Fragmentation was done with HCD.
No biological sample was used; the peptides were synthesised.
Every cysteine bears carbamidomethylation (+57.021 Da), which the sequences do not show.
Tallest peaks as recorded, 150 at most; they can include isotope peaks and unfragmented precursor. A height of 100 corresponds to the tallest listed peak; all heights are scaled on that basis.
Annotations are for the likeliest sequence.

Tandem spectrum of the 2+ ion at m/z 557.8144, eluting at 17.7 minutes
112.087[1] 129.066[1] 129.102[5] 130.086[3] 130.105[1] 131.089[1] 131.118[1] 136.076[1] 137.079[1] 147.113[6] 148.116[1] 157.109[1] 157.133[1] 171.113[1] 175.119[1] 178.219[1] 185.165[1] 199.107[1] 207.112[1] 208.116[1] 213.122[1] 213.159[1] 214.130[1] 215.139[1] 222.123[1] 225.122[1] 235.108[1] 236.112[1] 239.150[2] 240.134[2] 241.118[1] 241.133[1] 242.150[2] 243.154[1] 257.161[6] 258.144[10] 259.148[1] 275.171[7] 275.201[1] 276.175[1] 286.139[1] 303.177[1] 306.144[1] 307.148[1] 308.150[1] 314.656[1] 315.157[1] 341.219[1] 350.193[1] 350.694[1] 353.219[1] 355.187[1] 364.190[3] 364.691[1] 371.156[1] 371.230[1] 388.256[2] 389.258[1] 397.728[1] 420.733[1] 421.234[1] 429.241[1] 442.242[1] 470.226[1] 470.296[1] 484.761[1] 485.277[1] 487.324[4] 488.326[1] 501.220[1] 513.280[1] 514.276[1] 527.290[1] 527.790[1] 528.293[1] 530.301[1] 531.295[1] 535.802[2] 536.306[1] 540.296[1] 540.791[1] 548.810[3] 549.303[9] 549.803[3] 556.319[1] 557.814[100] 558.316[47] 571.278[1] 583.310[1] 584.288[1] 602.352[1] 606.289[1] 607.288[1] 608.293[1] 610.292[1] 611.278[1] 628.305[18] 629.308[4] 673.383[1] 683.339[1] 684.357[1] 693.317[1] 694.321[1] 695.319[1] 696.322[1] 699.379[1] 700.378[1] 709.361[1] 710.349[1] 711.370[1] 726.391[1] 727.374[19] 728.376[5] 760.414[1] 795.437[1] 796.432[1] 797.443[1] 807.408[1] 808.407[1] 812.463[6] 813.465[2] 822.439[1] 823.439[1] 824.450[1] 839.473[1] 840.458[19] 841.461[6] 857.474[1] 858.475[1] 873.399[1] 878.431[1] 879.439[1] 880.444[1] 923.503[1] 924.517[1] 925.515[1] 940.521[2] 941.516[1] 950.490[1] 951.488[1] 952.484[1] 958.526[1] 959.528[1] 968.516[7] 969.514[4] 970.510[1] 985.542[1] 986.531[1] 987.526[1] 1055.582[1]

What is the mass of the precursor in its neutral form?
Evaluating 2 × (m/z − 1.00728) gives 1113.614 Da.

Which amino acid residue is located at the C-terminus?
K = lysine.

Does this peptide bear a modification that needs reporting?
No modification to report.

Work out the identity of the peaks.
147.113 (y1+ +K), 275.171 (y2+ +Q), 388.256 (y3+ +I), 487.324 (y4+ +V), 602.352 (y5+ +D), 673.383 (y6+ +A), 760.414 (y7+ +S), 857.474 (y8+ +P), 429.241 (y8++), 958.526 (y9+ +T), 442.242 (b4+), 513.280 (b5+ +A), 628.305 (b6+ +D), 314.656 (b6++), 727.374 (b7+ +V), 364.190 (b7++), 840.458 (b8+ +I), 420.733 (b8++), 968.516 (b9+ +Q), 484.761 (b9++), 129.102 (y1-H2O+), 130.086 (y1-NH3+), 257.161 (y2-H2O+), 258.144 (y2-NH3+), 371.230 (y3-NH3+), 470.296 (y4-NH3+), 610.292 (b6-H2O+), 611.278 (b6-NH3+), 306.144 (b6-NH3++), 709.361 (b7-H2O+), 710.349 (b7-NH3+), 355.187 (b7-H2O++), 823.439 (b8-NH3+), 951.488 (b9-NH3+), 699.379 (a7+), 812.463 (a8+), 940.521 (a9+), 548.810 (parent-H2O++), 549.303 (parent-NH3++), 557.814 (parent++), 171.113 (TP-CO internal), 185.165 (VI-CO internal), 199.107 (TP internal), 213.159 (VI internal), 242.150 (IQ internal), 286.139 (TPS internal), 341.219 (VIQ internal), 371.156 (PSAD internal), 470.226 (PSADV internal), 583.310 (PSADVI internal), 112.087 (imm. R-NH3), 130.105 (y1-H2O+ isotope), 131.089 (y1-NH3+ isotope), 148.116 (y1+ isotope), 243.154 (IQ internal isotope), 259.148 (y2-NH3+ isotope), 276.175 (y2+ isotope), 315.157 (b6++ isotope), 364.691 (b7++ isotope), 389.258 (y3+ isotope), 421.234 (b8++ isotope), 488.326 (y4+ isotope), 549.803 (parent-NH3++ isotope), 558.316 (parent++ isotope), 629.308 (b6+ isotope), 700.378 (a7+ isotope), 728.376 (b7+ isotope), 813.465 (a8+ isotope), 824.450 (b8-NH3+ isotope), 841.461 (b8+ isotope), 858.475 (y8+ isotope), 941.516 (a9+ isotope), 952.484 (b9-NH3+ isotope), 959.528 (y9+ isotope), 969.514 (b9+ isotope), 970.510 (b9+ 2nd isotope)

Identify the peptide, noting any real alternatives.
RTPSADVIQK
Match probability: 99%
Other contenders: -